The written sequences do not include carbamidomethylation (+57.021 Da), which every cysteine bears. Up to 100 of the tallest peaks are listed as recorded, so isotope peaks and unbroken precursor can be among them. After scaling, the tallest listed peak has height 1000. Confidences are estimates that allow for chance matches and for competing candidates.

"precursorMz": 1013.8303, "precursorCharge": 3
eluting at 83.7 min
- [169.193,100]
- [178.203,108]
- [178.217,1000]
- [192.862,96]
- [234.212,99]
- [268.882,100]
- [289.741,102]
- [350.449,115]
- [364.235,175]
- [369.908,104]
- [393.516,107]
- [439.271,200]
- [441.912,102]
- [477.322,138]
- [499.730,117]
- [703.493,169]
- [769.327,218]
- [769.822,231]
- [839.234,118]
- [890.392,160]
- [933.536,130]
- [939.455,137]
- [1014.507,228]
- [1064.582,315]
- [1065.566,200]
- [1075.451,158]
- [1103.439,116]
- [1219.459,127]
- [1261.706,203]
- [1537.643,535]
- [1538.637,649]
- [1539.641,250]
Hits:
  LLHLLLDDMPVK[GG]PYSDGEGGIEDENR, probable
PTMs: a diglycine remnant of ubiquitin on K12
Formula: C131H207N35O46S
Precursor error: +1.2 ppm
Matched intensity: 47%
Bond coverage: 8 of 25
Source protein: Nuclear pore complex protein Nup205 (NUP205, Q92621)
Residues: 1139-1164
Protein's organism: Homo sapiens
Precursor neutral mass: 3038.469 Da
Order not shown by the fragments: L1-H3, P10-V11, P13-D16, G17-R26
Annotated peaks:
1075.451  y10
1537.643  y14
769.327  y14^2
890.392  y15^2
364.235  b3
477.322  b4
703.493  b6
933.536  b8
1064.582  b9
769.822  y14^2+i
1538.637  y14+i
1539.641  y14+2i

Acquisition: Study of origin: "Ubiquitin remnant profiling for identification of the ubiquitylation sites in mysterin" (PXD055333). The sample was sourced from Homo sapiens. Sample details: strain: HEK293T; material: cells; extract: K-ε-GG ubiquitin remnant peptide enrichment. The protease used was trypsin. Fragmentation was carried out by HCD, with Orbitrap Fusion Lumos as the instrument.